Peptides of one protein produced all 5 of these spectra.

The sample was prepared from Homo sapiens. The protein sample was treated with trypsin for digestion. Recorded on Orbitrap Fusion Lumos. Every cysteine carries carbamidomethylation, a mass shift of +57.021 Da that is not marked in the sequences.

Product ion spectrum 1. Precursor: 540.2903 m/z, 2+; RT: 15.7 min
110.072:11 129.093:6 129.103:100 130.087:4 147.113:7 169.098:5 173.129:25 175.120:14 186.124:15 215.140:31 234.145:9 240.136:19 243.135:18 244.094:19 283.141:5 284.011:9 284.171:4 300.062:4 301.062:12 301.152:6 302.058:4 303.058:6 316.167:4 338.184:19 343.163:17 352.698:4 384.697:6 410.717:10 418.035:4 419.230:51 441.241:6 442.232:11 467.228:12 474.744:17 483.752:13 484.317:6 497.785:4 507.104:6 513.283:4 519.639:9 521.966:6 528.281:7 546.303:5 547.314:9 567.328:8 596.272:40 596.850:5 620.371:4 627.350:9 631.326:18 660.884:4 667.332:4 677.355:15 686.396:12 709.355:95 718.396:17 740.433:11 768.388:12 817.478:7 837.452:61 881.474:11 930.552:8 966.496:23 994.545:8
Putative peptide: IEKLEEYR (99%)
Fragment assignments:
m/z 175.120: y1
m/z 338.184: y2
m/z 467.228: y3
m/z 596.272: y4
m/z 709.355: y5
m/z 837.452: y6
m/z 419.230: y6^2+
m/z 966.496: y7
m/z 483.752: y7^2+
m/z 243.135: b2
m/z 484.317: b4
m/z 410.717: y6-NH3^2+
m/z 474.744: y7-H2O^2+
m/z 234.145: b4-NH3^2+
m/z 215.140: a2
Further peaks fit a co-eluting peptide: GKDQVVILHHM(ox)LSK/3 at m/z 540.97, with y1 147.113, b2 186.124, b3 301.152, b5 528.281, b6 627.350, y5 631.326, b7 740.433, y6 768.388, y7 881.474

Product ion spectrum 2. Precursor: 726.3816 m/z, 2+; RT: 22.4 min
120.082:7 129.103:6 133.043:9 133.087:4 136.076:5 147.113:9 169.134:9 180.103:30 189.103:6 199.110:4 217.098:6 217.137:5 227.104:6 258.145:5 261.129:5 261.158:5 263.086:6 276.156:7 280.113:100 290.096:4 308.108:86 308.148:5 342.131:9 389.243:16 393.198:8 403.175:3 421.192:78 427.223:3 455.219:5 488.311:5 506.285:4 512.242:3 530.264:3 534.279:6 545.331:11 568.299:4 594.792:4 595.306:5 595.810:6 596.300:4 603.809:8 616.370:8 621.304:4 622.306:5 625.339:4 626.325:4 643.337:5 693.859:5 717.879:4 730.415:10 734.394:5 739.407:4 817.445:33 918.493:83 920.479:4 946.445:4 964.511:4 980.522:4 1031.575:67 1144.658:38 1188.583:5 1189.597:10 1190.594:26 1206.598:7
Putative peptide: CFLLTSNAGVIEK (99%)
Fragment assignments:
m/z 147.113: y1
m/z 276.156: y2
m/z 389.243: y3
m/z 488.311: y4
m/z 545.331: y5
m/z 616.370: y6
m/z 730.415: y7
m/z 817.445: y8
m/z 918.493: y9
m/z 1031.575: y10
m/z 1144.658: y11
m/z 308.108: b2
m/z 421.192: b3
m/z 534.279: b4
m/z 129.103: y1-H2O
m/z 258.145: y2-H2O
m/z 290.096: b2-H2O
m/z 946.445: b9-H2O
m/z 133.043: a1
m/z 280.113: a2
m/z 393.198: a3
m/z 506.285: a4
m/z 717.879: prec-NH3^2+
m/z 120.082: imm F

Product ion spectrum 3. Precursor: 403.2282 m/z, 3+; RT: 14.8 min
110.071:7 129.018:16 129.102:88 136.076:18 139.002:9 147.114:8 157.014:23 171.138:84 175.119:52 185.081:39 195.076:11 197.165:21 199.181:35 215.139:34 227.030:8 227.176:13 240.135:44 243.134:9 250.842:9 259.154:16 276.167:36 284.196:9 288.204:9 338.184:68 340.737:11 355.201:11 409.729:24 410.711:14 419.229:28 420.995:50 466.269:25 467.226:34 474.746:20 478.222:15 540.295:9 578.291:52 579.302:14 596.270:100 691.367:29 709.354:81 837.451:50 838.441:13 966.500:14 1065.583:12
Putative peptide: KIEKLEEYR (99%)
Fragment assignments:
m/z 175.119: y1
m/z 338.184: y2
m/z 467.226: y3
m/z 596.270: y4
m/z 709.354: y5
m/z 837.451: y6
m/z 419.229: y6^2+
m/z 966.500: y7
m/z 540.295: y8^2+
m/z 410.711: y6-NH3^2+
m/z 474.746: y7-H2O^2+
m/z 136.076: imm Y

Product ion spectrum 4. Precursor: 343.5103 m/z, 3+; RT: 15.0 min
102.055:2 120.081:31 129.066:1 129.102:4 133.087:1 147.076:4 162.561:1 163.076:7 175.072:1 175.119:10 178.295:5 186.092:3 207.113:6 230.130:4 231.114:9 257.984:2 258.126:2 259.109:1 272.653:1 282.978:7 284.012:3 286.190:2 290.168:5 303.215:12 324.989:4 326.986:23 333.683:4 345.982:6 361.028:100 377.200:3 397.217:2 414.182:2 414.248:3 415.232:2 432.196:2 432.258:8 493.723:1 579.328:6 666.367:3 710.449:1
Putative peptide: QFSSFEKR (99%)
Fragment assignments:
m/z 175.119: y1
m/z 303.215: y2
m/z 432.258: y3
m/z 579.328: y4
m/z 290.168: y4^2+
m/z 666.367: y5
m/z 333.683: y5^2+
m/z 377.200: y6^2+
m/z 286.190: y2-NH3
m/z 414.248: y3-H2O
m/z 415.232: y3-NH3
m/z 258.126: b2-H2O
m/z 259.109: b2-NH3
m/z 432.196: b4-H2O
m/z 102.055: imm E
m/z 120.081: imm F

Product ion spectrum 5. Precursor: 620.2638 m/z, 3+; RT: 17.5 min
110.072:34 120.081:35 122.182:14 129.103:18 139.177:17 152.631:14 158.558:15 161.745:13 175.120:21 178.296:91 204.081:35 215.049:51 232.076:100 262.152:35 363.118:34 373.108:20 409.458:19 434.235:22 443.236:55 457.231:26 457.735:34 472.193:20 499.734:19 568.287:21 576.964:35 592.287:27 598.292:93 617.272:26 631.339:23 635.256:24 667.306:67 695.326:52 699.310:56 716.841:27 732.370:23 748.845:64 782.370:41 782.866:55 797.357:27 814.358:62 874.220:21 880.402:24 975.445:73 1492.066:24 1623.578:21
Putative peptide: ACMVFQM(ox)PDKDEESR (99%)
Fragment assignments:
m/z 175.120: y1
m/z 262.152: y2
m/z 635.256: y5
m/z 975.445: y8
m/z 699.310: y11^2+
m/z 748.845: y12^2+
m/z 814.358: y13^2+
m/z 232.076: b2
m/z 363.118: b3
m/z 667.306: y11-CH4SO^2+
m/z 716.841: y12-CH4SO^2+
m/z 204.081: a2
m/z 120.081: imm F

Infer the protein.
Antiviral innate immune response receptor RIG-I (RIGI, O95786).

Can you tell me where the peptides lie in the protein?
KIEKLEEYR (96-104), IEKLEEYR (97-104), ACMVFQMPDKDEESR (519-533), CFLLTSNAGVIEK (738-750), QFSSFEKR (852-859).

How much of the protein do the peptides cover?
45 of 925 residues covered (5%).